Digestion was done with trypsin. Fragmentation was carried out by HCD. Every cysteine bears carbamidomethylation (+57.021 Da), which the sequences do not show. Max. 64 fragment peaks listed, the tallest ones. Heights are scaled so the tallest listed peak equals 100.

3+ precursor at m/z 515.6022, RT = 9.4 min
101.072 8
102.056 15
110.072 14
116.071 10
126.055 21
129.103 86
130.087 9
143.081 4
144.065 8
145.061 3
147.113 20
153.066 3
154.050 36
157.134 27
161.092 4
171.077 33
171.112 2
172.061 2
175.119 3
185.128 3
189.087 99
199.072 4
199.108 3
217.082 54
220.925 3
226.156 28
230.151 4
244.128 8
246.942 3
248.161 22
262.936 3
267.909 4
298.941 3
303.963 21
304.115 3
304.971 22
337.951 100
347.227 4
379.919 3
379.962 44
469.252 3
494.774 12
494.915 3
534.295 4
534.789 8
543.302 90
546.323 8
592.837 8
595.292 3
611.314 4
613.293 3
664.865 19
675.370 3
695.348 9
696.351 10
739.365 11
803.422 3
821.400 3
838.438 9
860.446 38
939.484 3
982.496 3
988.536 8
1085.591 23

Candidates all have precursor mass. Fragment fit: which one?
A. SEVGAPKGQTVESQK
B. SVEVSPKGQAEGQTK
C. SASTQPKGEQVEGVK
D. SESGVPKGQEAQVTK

The peptide is SESGVPKGQEAQVTK (D). The number of matched b and y ions is 3 for A, 2 for B, 1 for C and 15 for D.

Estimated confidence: almost certain, 99%
Fragment matches: 101.072 [imm(Q)] | 102.056 [imm(E)] | 116.071 [y2-17^2+] | 129.103 [y1-18] | 130.087 [y1-17] | 145.061 [int. SG] | 147.113 [y1] | 189.087 [a2] | 199.072 [b2-18] | 217.082 [b2] | 226.156 [int. PK] | 230.151 [y2-18] | 244.128 [int. SGV] | 248.161 [y2] | 304.115 [b3] | 347.227 [y3] | 494.774 [y9^2+] | 534.295 [y10-18^2+] | 534.789 [y10-17^2+] | 543.302 [y10^2+] | 546.323 [y5] | 592.837 [y11^2+] | 611.314 [int. PKGQEA] | 664.865 [y13^2+] | 675.370 [y6] | 803.422 [y7] | 860.446 [y8] | 988.536 [y9] | 1085.591 [y10]